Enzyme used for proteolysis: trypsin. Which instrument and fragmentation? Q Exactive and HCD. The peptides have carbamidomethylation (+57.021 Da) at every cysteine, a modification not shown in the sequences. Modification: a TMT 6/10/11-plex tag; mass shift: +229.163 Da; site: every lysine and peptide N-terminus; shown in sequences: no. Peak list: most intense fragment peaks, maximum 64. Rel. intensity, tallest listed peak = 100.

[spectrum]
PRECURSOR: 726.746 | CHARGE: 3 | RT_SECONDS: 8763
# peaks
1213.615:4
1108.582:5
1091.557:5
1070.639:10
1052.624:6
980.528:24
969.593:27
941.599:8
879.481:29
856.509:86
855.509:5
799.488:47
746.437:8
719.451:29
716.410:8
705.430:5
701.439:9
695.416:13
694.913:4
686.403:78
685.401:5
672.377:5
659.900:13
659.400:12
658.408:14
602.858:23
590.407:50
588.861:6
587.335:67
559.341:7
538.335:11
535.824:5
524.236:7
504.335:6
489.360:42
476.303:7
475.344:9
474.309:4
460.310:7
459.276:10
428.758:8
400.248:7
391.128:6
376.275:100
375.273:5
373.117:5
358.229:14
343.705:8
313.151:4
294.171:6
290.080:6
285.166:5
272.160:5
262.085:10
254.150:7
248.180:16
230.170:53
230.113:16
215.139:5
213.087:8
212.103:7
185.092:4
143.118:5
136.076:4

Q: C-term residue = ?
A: Lysine, K.

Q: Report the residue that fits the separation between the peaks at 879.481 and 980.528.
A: The peaks are 101.047 apart, matching threonine (T) with residue mass 101.048.

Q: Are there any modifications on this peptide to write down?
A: No, none to report.

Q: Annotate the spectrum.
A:
TQ-H2O internal	212.103
LT internal	215.139
TQ internal	230.113
tag ion	230.170
GLT-H2O internal	254.150
TC internal	262.085
GLT internal	272.160
CE internal	290.080
b1	358.229
TCE-H2O internal	373.117
y1	376.275
TCE internal	391.128
b2	459.276
y2	489.360
a3	559.341
b3	587.335
y3	590.407
a4	658.408
b4	686.403
y4-H2O	701.439
y4	719.451
b5	799.488
b6	856.509
y5	879.481
a7	941.599
b7	969.593
y6	980.528
b8-H2O	1052.624
b8	1070.639
y7-NH3	1091.557
y7	1108.582

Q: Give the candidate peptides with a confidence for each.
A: QTQVLGLTQTCETLK
Estimated probability: 0.99
Other possibilities: nothing close

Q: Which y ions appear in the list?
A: y1, y2, y3, y4, y5, y6 and y7.

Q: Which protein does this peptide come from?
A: Integrin alpha-M (ITGAM, P11215), residues 701 to 715.

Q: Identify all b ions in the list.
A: b1, b2, b3, b4, b5, b6, b7 and b8.